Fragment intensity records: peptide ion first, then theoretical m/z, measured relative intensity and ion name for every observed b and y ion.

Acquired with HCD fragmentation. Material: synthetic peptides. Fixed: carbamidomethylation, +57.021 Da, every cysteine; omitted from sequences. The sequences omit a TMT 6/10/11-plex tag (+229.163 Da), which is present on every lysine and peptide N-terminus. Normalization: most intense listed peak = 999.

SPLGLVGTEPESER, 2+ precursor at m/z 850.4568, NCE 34
m_z:175.119, rel_int:330, ion:y1 | m_z:304.162, rel_int:40, ion:y2 | m_z:317.202, rel_int:999, ion:b1 | m_z:391.194, rel_int:280, ion:y3 | m_z:414.255, rel_int:20, ion:b2 |
m_z:527.339, rel_int:170, ion:b3 | m_z:584.361, rel_int:210, ion:b4 | m_z:617.289, rel_int:709, ion:y5 | m_z:692.359, rel_int:80, ion:y13++ | m_z:697.445, rel_int:330, ion:b5 |
m_z:746.332, rel_int:50, ion:y6 | m_z:796.513, rel_int:230, ion:b6 | m_z:847.379, rel_int:70, ion:y7 | m_z:853.534, rel_int:70, ion:b7 | m_z:904.401, rel_int:310, ion:y8 |
m_z:954.582, rel_int:80, ion:b8 | m_z:1003.469, rel_int:200, ion:y9 | m_z:1083.625, rel_int:250, ion:b9 | m_z:1116.553, rel_int:50, ion:y10 | m_z:1173.575, rel_int:150, ion:y11 |
m_z:1286.659, rel_int:40, ion:y12 | m_z:1309.720, rel_int:40, ion:b11 | m_z:1383.711, rel_int:320, ion:y13 | m_z:1525.795, rel_int:30, ion:b13

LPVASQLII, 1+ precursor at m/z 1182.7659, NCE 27
m_z:343.254, rel_int:430, ion:b1 | m_z:440.307, rel_int:30, ion:b2 | m_z:539.375, rel_int:220, ion:b3 | m_z:610.413, rel_int:310, ion:b4 | m_z:697.445, rel_int:200, ion:b5 |
m_z:825.503, rel_int:480, ion:b6 | m_z:840.519, rel_int:420, ion:y8 | m_z:938.587, rel_int:889, ion:b7 | m_z:1051.671, rel_int:999, ion:b8

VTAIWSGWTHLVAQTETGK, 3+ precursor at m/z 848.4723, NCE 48
m_z:329.239, rel_int:320, ion:b1 | m_z:376.276, rel_int:170, ion:y1 | m_z:430.286, rel_int:340, ion:b2 | m_z:433.297, rel_int:250, ion:y2 | m_z:501.323, rel_int:979, ion:b3 |
m_z:534.345, rel_int:260, ion:y3 | m_z:614.407, rel_int:999, ion:b4 | m_z:663.387, rel_int:90, ion:y4 | m_z:764.435, rel_int:130, ion:y5 | m_z:800.487, rel_int:280, ion:b5 |
m_z:887.519, rel_int:150, ion:b6 | m_z:944.540, rel_int:330, ion:b7 | m_z:963.531, rel_int:80, ion:y7 | m_z:1130.620, rel_int:50, ion:b8 | m_z:1231.667, rel_int:50, ion:b9

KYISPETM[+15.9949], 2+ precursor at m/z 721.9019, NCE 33
m_z:166.053, rel_int:200, ion:y1 | m_z:267.101, rel_int:410, ion:y2 | m_z:396.144, rel_int:10, ion:y3 | m_z:475.807, rel_int:579, ion:b4++ | m_z:493.196, rel_int:420, ion:y4 |
m_z:524.334, rel_int:30, ion:b5++ | m_z:580.228, rel_int:130, ion:y5 | m_z:587.428, rel_int:140, ion:b1 | m_z:588.855, rel_int:999, ion:b6++ | m_z:639.379, rel_int:849, ion:b7++ |
m_z:750.491, rel_int:120, ion:b2 | m_z:863.576, rel_int:280, ion:b3 | m_z:950.608, rel_int:460, ion:b4 | m_z:1176.703, rel_int:170, ion:b6 | m_z:1277.751, rel_int:50, ion:b7

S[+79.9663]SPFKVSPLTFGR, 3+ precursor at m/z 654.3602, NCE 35
m_z:175.119, rel_int:450, ion:y1 | m_z:232.140, rel_int:110, ion:y2 | m_z:345.700, rel_int:40, ion:y6++ | m_z:379.209, rel_int:110, ion:y3 | m_z:397.169, rel_int:589, ion:b1 |
m_z:480.257, rel_int:100, ion:y4 | m_z:484.201, rel_int:130, ion:b2 | m_z:543.293, rel_int:340, ion:b5++ | m_z:592.828, rel_int:420, ion:b6++ | m_z:593.341, rel_int:290, ion:y5 |
m_z:617.379, rel_int:230, ion:y9++ | m_z:636.344, rel_int:290, ion:b7++ | m_z:690.393, rel_int:559, ion:y6 | m_z:690.914, rel_int:120, ion:y10++ | m_z:739.440, rel_int:999, ion:y11++ |
m_z:741.412, rel_int:140, ion:b9++ | m_z:777.425, rel_int:400, ion:y7 | m_z:782.956, rel_int:889, ion:y12++ | m_z:791.936, rel_int:40, ion:b10++ | m_z:876.494, rel_int:190, ion:y8 |
m_z:893.981, rel_int:120, ion:b12++

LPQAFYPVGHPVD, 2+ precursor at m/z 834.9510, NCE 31
m_z:233.113, rel_int:60, ion:y2 | m_z:330.166, rel_int:919, ion:y3 | m_z:343.254, rel_int:999, ion:b1 | m_z:467.225, rel_int:120, ion:y4 | m_z:524.246, rel_int:150, ion:y5 |
m_z:568.366, rel_int:70, ion:b3 | m_z:639.403, rel_int:190, ion:b4 | m_z:663.828, rel_int:30, ion:y12++ | m_z:670.372, rel_int:919, ion:b10++ | m_z:718.898, rel_int:170, ion:b11++ |
m_z:720.367, rel_int:300, ion:y7 | m_z:768.432, rel_int:360, ion:b12++ | m_z:786.471, rel_int:519, ion:b5 | m_z:883.431, rel_int:40, ion:y8 | m_z:949.534, rel_int:869, ion:b6 |
m_z:1046.587, rel_int:30, ion:b7 | m_z:1101.536, rel_int:40, ion:y10 | m_z:1145.656, rel_int:210, ion:b8 | m_z:1202.677, rel_int:460, ion:b9 | m_z:1326.648, rel_int:180, ion:y12 |
m_z:1339.736, rel_int:180, ion:b10

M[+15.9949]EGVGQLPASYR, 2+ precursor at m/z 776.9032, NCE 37
m_z:175.119, rel_int:999, ion:y1 | m_z:338.182, rel_int:176, ion:y2 | m_z:377.206, rel_int:118, ion:b1 | m_z:425.214, rel_int:118, ion:y3 | m_z:506.248, rel_int:118, ion:b2 |
m_z:563.270, rel_int:59, ion:b3 | m_z:593.304, rel_int:705, ion:y5 | m_z:662.338, rel_int:118, ion:b4 | m_z:706.388, rel_int:235, ion:y6 | m_z:719.360, rel_int:59, ion:b5 |
m_z:834.447, rel_int:118, ion:y7 | m_z:847.418, rel_int:294, ion:b6 | m_z:891.468, rel_int:588, ion:y8 | m_z:960.502, rel_int:176, ion:b7 | m_z:990.537, rel_int:118, ion:y9 |
m_z:1047.558, rel_int:764, ion:y10 | m_z:1176.601, rel_int:646, ion:y11

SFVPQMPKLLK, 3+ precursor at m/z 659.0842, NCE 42
m_z:317.202, rel_int:450, ion:b1 | m_z:376.276, rel_int:360, ion:y1 | m_z:464.271, rel_int:979, ion:b2 | m_z:480.355, rel_int:20, ion:y4++ | m_z:489.360, rel_int:220, ion:y2 |
m_z:528.881, rel_int:420, ion:y5++ | m_z:563.339, rel_int:999, ion:b3 | m_z:594.401, rel_int:140, ion:y6++ | m_z:602.444, rel_int:170, ion:y3 | m_z:658.430, rel_int:60, ion:y7++ |
m_z:660.392, rel_int:10, ion:b4 | m_z:687.404, rel_int:60, ion:b8++ | m_z:706.957, rel_int:400, ion:y8++ | m_z:743.946, rel_int:30, ion:b9++ | m_z:756.491, rel_int:30, ion:y9++ |
m_z:788.450, rel_int:170, ion:b5 | m_z:800.488, rel_int:20, ion:b10++ | m_z:830.025, rel_int:10, ion:y10++ | m_z:919.491, rel_int:70, ion:b6 | m_z:959.702, rel_int:20, ion:y4 |
m_z:1056.755, rel_int:160, ion:y5 | m_z:1187.795, rel_int:30, ion:y6 | m_z:1412.906, rel_int:50, ion:y8

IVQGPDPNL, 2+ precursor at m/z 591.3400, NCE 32
m_z:246.145, rel_int:80, ion:y2 | m_z:343.198, rel_int:410, ion:y3 | m_z:343.254, rel_int:100, ion:b1 | m_z:442.323, rel_int:210, ion:b2 | m_z:458.225, rel_int:10, ion:y4 |
m_z:555.277, rel_int:10, ion:y5 | m_z:570.381, rel_int:330, ion:b3 | m_z:612.299, rel_int:20, ion:y6 | m_z:627.403, rel_int:280, ion:b4 | m_z:839.482, rel_int:999, ion:b6 |
m_z:1050.578, rel_int:40, ion:b8

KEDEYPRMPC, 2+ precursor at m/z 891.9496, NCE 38
m_z:179.048, rel_int:809, ion:y1 | m_z:276.101, rel_int:849, ion:y2 | m_z:407.142, rel_int:150, ion:y3 | m_z:562.305, rel_int:290, ion:b5++ | m_z:587.428, rel_int:380, ion:b1 |
m_z:610.832, rel_int:90, ion:b6++ | m_z:660.296, rel_int:290, ion:y5 | m_z:688.882, rel_int:400, ion:b7++ | m_z:716.471, rel_int:130, ion:b2 | m_z:802.929, rel_int:120, ion:b9++ |
m_z:823.359, rel_int:509, ion:y6 | m_z:831.498, rel_int:999, ion:b3 | m_z:952.402, rel_int:839, ion:y7 | m_z:960.540, rel_int:340, ion:b4 | m_z:1067.428, rel_int:150, ion:y8 |
m_z:1123.604, rel_int:180, ion:b5 | m_z:1196.471, rel_int:70, ion:y9 | m_z:1220.656, rel_int:100, ion:b6

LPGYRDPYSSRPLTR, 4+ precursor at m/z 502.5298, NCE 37
m_z:175.119, rel_int:190, ion:y1 | m_z:243.655, rel_int:60, ion:y4++ | m_z:276.167, rel_int:30, ion:y2 | m_z:343.254, rel_int:250, ion:b1 | m_z:359.533, rel_int:30, ion:y9+++ |
m_z:389.251, rel_int:40, ion:y3 | m_z:408.750, rel_int:100, ion:b5++ | m_z:466.264, rel_int:579, ion:b6++ | m_z:486.303, rel_int:370, ion:y4 | m_z:490.270, rel_int:70, ion:y8++ |
m_z:497.328, rel_int:190, ion:b3 | m_z:507.939, rel_int:110, ion:b11+++ | m_z:514.790, rel_int:80, ion:b7++ | m_z:538.796, rel_int:999, ion:y9++ | m_z:540.289, rel_int:30, ion:b12+++ |
m_z:555.622, rel_int:110, ion:y14+++ | m_z:577.984, rel_int:30, ion:b13+++ | m_z:596.309, rel_int:150, ion:y10++ | m_z:611.667, rel_int:50, ion:b14+++ | m_z:639.838, rel_int:60, ion:b9++ |
m_z:660.392, rel_int:50, ion:b4 | m_z:674.360, rel_int:40, ion:y11++ | m_z:683.354, rel_int:40, ion:b10++ | m_z:832.929, rel_int:10, ion:y14++

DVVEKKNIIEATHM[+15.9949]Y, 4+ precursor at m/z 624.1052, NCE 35
m_z:182.081, rel_int:40, ion:y1 | m_z:329.117, rel_int:180, ion:y2 | m_z:345.197, rel_int:40, ion:b1 | m_z:444.266, rel_int:30, ion:b2 | m_z:462.969, rel_int:20, ion:b6+++ |
m_z:466.175, rel_int:40, ion:y3 | m_z:500.983, rel_int:80, ion:b7+++ | m_z:515.321, rel_int:10, ion:b5++ | m_z:538.678, rel_int:160, ion:b8+++ | m_z:543.334, rel_int:10, ion:b3 |
m_z:576.373, rel_int:180, ion:b9+++ | m_z:619.387, rel_int:460, ion:b10+++ | m_z:638.260, rel_int:10, ion:y5 | m_z:643.066, rel_int:569, ion:b11+++ | m_z:672.377, rel_int:30, ion:b4 |
m_z:676.748, rel_int:999, ion:b12+++ | m_z:722.435, rel_int:100, ion:b13+++ | m_z:750.971, rel_int:20, ion:b7++ | m_z:807.513, rel_int:20, ion:b8++ | m_z:864.055, rel_int:20, ion:b9++ |
m_z:928.577, rel_int:60, ion:b10++ | m_z:964.095, rel_int:50, ion:b11++ | m_z:1014.619, rel_int:60, ion:b12++